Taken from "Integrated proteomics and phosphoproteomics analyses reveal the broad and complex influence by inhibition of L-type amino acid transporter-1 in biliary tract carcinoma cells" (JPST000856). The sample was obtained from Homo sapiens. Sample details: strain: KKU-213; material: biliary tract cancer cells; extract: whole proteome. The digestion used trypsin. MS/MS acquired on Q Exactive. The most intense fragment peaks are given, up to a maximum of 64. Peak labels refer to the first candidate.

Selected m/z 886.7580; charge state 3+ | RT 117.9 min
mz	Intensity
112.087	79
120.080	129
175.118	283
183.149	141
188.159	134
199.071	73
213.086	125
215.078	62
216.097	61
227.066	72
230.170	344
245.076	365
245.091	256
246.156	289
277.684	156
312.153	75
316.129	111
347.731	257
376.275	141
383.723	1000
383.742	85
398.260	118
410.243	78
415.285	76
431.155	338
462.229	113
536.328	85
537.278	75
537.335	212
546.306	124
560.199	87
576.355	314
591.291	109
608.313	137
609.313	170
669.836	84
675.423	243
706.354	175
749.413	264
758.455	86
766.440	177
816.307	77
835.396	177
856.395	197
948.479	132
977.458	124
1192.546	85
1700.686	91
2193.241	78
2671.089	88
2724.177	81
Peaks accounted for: 175.12 y1 +R, 246.16 y2 +A, 462.23 y4 +SE, 706.35 y6 +ML, 835.40 y7 +E, 948.48 y8 +L, 1192.55 y10 +DE, 398.26 b2 +(+229.16)-PA, 277.68 b3²⁺ +R, 766.44 b5 +PD, 383.72 b5²⁺, 546.31 b8²⁺ +PID, 537.34 b3-NH3, 749.41 b5-NH3, 112.09 R-NH3 immonium, 230.17 cleaved tag
Best candidate: (+229.16)-PARPDPIDMDEDELEMLSEAR
Reliability: firm
Alternative assignments: none
Mods: a TMT 6/10/11-plex tag on the N-terminus
Molecular formula: C108[13C]4H181N28[15N]O41S2
Calculated mass: 2657.2516 Da
Mass error: +0.2 ppm
Bond coverage: 11 of 20
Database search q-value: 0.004
Species: Homo sapiens
Observed mass: 2657.252 Da